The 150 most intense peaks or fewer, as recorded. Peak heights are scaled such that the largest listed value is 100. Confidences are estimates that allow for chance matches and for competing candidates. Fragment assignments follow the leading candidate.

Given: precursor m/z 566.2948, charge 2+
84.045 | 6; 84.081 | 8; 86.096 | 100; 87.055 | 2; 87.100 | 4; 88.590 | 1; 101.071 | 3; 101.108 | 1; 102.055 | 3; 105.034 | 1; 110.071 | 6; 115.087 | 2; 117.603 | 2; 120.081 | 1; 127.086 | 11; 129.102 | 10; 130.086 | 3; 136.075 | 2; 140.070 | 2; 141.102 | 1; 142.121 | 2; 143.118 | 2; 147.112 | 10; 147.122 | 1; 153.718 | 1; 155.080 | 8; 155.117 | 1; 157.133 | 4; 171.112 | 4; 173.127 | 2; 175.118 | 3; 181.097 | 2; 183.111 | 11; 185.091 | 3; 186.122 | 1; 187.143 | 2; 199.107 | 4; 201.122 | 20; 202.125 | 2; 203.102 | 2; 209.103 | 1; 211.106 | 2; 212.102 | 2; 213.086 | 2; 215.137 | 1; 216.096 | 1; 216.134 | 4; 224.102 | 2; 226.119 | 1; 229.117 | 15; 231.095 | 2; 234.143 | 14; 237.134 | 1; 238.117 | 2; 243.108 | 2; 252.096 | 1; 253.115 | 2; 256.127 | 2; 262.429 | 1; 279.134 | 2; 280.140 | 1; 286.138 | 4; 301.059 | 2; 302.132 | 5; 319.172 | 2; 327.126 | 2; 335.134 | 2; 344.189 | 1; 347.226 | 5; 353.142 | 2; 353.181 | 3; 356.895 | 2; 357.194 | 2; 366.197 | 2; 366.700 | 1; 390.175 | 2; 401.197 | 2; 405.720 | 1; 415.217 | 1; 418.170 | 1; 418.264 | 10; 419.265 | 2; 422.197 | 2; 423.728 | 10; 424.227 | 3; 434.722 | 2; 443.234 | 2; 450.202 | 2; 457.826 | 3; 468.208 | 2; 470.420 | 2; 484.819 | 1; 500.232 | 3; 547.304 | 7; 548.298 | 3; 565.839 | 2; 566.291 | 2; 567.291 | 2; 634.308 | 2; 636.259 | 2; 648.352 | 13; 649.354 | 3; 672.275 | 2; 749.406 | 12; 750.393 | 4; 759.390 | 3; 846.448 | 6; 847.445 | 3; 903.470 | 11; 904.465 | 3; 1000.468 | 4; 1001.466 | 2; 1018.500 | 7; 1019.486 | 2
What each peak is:
84.045: imm(E-H2O)
84.081: imm(K-NH3)
86.096: imm(L/I)
87.100: imm(L/I) iso1
101.108: imm(K)
102.055: imm(E)
127.086: int(GP-CO)
129.102: y1-H2O
130.086: y1-NH3
147.112: y1
155.080: int(GP)
171.112: int(PT-CO)
181.097: int(PT-H2O)
185.091: int(TT-H2O)
199.107: int(PT)
201.122: a2
202.125: a2 iso1
203.102: int(TT)
211.106: b2-H2O
213.086: int(TE-H2O)
216.134: y2-H2O
229.117: b2
231.095: int(TE)
234.143: y2
238.117: int(GPT-H2O)
256.127: int(GPT)
286.138: b3
302.132: int(TEA)
347.226: y3
366.197: y7-H2O 2+
366.700: y7-H2O 2+ iso1
401.197: int(EALS)
415.217: y8-NH3 2+
418.264: y4
419.265: y4 iso1
423.728: y8 2+
424.227: y8 2+ iso1
443.234: y9-H2O 2+
500.232: int(PTTEA)
547.304: y5
566.291: parent 2+
648.352: y6
649.354: y6 iso1
749.406: y7
846.448: y8
847.445: y8 iso1
903.470: y9
904.465: y9 iso1
1018.500: y10
ID: LDGPTTEALSK (high, 99%)
Elemental formula: C48H82N12O19; Calculated mass: 1130.5819 Da; Matched intensity: 73%; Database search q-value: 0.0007; From protein: Cyanate hydratase (cynS, A0A0K2GAS4); Precursor neutral mass: 1130.575 Da; Residues whose order the peaks leave open: none

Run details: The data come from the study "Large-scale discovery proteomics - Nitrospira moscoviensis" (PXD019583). This sample is of Nitrospira moscoviensis origin. Conditions of this sample: run type: fraction series; strain: M-1; genome: NZ_CP011801.1; material: cells; medium: NOB mineral salts medium with nitrite; setting: membrane bioreactor, steady state; extract: soluble protein fraction, high pH reversed-phase fractionated; fraction: high pH fraction 2. Digested with trypsin. The mass spectrometer used for acquisition was Q Exactive.